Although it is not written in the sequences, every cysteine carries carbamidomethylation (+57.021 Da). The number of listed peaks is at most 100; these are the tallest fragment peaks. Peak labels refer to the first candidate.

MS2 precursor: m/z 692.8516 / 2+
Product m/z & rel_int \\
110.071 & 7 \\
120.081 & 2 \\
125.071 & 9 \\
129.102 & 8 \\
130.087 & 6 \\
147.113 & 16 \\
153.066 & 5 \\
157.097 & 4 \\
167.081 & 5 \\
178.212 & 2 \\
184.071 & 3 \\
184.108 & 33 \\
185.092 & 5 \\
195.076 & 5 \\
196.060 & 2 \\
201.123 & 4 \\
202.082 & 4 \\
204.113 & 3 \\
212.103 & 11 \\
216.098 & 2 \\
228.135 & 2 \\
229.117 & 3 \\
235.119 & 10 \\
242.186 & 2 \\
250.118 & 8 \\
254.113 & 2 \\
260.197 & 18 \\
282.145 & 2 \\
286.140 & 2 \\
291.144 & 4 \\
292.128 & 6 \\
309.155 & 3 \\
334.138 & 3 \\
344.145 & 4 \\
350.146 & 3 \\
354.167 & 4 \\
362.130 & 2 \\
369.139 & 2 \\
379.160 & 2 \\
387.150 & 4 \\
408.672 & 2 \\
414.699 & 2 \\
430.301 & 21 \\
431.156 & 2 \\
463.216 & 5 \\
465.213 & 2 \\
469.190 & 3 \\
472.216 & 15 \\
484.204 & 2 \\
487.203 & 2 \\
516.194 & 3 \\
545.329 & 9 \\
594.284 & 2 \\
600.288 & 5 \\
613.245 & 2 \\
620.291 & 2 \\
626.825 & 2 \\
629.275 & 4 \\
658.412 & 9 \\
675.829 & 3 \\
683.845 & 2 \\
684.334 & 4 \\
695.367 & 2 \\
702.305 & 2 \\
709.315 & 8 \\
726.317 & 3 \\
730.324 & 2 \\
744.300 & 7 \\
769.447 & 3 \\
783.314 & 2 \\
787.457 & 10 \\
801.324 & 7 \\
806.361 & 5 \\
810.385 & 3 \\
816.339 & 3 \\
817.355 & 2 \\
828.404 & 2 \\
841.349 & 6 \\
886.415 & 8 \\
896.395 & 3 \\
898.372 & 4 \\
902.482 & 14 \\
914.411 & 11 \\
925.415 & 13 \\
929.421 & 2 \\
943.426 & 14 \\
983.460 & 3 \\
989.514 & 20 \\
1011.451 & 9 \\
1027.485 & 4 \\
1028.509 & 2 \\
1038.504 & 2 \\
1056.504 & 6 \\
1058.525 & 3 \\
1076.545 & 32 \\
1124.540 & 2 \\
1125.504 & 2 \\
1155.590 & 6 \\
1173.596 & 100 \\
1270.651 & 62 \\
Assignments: [(147.11, "y1 +K"), (260.20, "y2 +I"), (430.30, "y4 +GI"), (545.33, "y5 +D"), (658.41, "y6 +L"), (787.46, "y7 +E"), (902.48, "y8 +D"), (989.51, "y9 +S"), (1076.55, "y10 +S"), (1173.60, "y11 +P"), (1270.65, "y12 +P"), (212.10, "b2 +NP"), (309.16, "b3 +P"), (1125.50, "b11"), (129.10, "y1-18"), (130.09, "y1-17"), (242.19, "y2-18"), (769.45, "y7-18"), (1058.53, "y10-18"), (1155.59, "y11-18"), (626.83, "y12-18^2+"), (195.08, "b2-17"), (291.14, "b3-18"), (292.13, "b3-17"), (379.16, "b4-17"), (465.21, "b5-18"), (184.11, "a2"), (683.85, "parent-18^2+"), (684.33, "parent-17^2+"), (157.10, "internal PS-28"), (167.08, "internal PS-18"), (185.09, "internal PS"), (201.12, "internal LD-28"), (229.12, "internal LD"), (282.15, "internal PPS"), (286.14, "internal LDG"), (387.15, "internal PSSD"), (484.20, "internal PPSSD"), (516.19, "internal PSSDE"), (613.25, "internal PPSSDE"), (629.28, "internal PSSDEL")]
Putative peptide: NPPSSDELDGIIK
Certainty: 99%
Modified residues: none
Calculated monoisotopic mass: 1383.6882 Da
Intensity explained: 64%
Backbone bonds with an ion: 11 of 12
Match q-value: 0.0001
Neutral mass: 1383.689 Da
Residues the ladder does not order: G10-I11

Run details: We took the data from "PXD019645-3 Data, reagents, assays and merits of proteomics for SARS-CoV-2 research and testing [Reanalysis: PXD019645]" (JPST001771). Sample details: material: cells. Proteins were digested with trypsin. MS used: Orbitrap Fusion Lumos.